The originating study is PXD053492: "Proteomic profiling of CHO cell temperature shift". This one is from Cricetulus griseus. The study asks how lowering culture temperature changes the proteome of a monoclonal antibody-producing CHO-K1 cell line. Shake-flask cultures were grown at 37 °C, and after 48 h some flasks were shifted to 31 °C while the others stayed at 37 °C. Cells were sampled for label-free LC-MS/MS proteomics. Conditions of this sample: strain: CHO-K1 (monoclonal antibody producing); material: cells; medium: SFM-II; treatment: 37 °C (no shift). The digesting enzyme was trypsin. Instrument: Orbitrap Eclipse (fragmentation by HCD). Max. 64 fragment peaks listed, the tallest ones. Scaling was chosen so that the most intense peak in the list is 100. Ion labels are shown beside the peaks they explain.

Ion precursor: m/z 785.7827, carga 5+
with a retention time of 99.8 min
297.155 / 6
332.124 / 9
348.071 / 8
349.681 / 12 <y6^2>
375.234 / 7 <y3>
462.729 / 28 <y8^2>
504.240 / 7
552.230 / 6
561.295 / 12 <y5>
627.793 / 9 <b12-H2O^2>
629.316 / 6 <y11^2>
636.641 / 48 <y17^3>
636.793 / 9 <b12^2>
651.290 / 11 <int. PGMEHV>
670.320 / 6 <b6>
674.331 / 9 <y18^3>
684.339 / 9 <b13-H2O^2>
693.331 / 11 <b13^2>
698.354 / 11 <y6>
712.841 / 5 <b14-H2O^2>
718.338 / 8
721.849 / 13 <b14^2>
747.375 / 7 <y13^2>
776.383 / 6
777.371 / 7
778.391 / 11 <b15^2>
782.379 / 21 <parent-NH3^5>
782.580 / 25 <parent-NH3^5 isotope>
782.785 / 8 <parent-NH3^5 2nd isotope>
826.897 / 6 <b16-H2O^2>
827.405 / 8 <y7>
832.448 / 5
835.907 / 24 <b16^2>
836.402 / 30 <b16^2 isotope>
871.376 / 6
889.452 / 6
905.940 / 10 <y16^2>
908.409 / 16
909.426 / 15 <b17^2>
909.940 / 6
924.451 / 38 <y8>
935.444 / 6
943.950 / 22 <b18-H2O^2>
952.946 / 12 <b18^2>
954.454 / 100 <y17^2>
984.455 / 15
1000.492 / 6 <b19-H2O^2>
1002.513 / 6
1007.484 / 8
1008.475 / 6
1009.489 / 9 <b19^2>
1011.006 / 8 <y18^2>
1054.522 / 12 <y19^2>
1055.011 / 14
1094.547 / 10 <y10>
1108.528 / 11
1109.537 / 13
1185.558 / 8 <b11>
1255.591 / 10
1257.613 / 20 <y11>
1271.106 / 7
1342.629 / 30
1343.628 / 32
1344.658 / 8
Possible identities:
#1 THTDSKPYGPTSIGLDFSLPGMEHVYGIPEHADSLR, probability 99%
Mods: none
Formula: C174H262N46O56S
Theoretical neutral mass: 3923.8789 Da
Explained intensity: 70%
Bond coverage: 19 of 35
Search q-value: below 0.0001
Stretches of unproven order: T1-K6, P7-T11, G21-E23, H24-V25, G27-I28, A32-D33, S34-R36